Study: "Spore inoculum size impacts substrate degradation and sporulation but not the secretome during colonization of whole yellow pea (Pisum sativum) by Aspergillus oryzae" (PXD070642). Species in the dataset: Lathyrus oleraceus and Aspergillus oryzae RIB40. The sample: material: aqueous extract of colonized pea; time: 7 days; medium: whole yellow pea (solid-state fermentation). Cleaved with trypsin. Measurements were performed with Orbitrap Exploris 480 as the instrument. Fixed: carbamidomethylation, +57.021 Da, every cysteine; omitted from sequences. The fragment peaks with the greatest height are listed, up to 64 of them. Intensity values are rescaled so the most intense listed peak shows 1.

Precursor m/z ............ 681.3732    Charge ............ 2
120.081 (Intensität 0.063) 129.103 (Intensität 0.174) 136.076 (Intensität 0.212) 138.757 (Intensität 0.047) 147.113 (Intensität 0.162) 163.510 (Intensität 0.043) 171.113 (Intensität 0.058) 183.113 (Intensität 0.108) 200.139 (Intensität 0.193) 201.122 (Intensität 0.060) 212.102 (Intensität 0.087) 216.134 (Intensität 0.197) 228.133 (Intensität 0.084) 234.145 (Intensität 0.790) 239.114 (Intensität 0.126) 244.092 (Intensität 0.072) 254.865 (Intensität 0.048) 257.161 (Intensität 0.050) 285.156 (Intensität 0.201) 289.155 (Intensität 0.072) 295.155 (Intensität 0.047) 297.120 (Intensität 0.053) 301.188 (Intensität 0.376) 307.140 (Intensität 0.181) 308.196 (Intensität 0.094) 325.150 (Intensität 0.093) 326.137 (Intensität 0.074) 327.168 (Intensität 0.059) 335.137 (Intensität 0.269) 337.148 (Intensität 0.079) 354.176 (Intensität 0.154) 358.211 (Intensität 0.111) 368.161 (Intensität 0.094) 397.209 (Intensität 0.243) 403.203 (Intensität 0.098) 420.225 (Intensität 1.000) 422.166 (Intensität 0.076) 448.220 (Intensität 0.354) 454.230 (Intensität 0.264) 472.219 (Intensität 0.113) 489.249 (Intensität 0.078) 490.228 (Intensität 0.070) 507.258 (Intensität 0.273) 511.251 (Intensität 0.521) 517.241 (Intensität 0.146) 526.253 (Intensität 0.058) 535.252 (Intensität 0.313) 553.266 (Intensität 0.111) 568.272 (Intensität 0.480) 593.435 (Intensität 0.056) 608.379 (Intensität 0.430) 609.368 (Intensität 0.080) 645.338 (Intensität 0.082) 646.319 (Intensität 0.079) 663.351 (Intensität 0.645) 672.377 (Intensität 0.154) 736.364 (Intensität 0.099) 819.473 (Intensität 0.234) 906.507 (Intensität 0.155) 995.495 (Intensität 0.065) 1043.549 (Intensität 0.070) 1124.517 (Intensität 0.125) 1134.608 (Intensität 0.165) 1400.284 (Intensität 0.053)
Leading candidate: QVDLSPNPPLPGK (confident)
Elemental formula: C61H100N16O19
Intensity explained: 23%
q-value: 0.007
Protein: Phosphatidylglycerol/phosphatidylinositol transfer protein (pltp, O94183)
Taxon: Aspergillus oryzae
Peak labels: 129.103 -> y(1)-18; 147.113 -> y(1); 200.139 -> a(2); 228.133 -> b(2); 301.188 -> y(3); 308.196 -> int(PPL); 325.150 -> b(3)-18; 326.137 -> b(3)-17; 526.253 -> b(5)-17; 608.379 -> y(6); 672.377 -> precursor-18^2; 736.364 -> b(7)-18; 819.473 -> y(8); 906.507 -> y(9); 1043.549 -> b(10)-18; 1134.608 -> y(11)